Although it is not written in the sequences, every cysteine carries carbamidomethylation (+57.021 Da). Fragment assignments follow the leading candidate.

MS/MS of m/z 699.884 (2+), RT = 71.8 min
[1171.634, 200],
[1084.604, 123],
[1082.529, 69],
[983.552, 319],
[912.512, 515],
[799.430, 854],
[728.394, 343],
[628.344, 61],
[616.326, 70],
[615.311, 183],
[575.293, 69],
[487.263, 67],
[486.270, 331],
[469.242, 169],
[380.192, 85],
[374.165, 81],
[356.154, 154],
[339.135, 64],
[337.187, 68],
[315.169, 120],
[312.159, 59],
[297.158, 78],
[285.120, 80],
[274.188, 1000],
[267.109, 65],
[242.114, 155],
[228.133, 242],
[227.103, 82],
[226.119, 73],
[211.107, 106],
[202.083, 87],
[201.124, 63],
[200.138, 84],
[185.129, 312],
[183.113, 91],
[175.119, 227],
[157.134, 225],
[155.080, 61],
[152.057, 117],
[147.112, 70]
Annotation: 175.119 -> y1, 274.188 -> y2, 486.270 -> y4, 615.311 -> y5, 728.394 -> y6, 799.430 -> y7, 912.512 -> y8, 983.552 -> y9, 1084.604 -> y10, 1171.634 -> y11, 228.133 -> b2, 315.169 -> b3, 211.107 -> b2-NH3, 297.158 -> b3-H2O, 469.242 -> b5-H2O, 200.138 -> a2, 157.134 -> int. AI-CO, 185.129 -> int. AI, 202.083 -> int. NS, 227.103 -> int. EP, 374.165 -> int. NSTA
Proposed sequence: LNSTAIAIEPDVR
Chance of being right: 0.99
Modified residues: none; Formula: C60H103N17O21; Calculated monoisotopic mass: 1397.7514 Da; Share of listed intensity explained: 79%; Cleavages seen: 10 of 12; Source protein: NAD(P)/FAD-dependent oxidoreductase (Rmet_1600, Q1LMZ3); Location: 372-384; Organism: Cupriavidus metallidurans; Observed mass: 1397.753 Da

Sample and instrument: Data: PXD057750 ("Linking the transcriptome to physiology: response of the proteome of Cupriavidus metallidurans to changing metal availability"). The specimen is from Cupriavidus metallidurans CH34. Experimental condition: medium: Tris-buffered mineral salt medium with sodium gluconate. The peptides result from digestion with trypsin. The peptide ions were fragmented by HCD; the mass spectrometer was Orbitrap Exploris 480.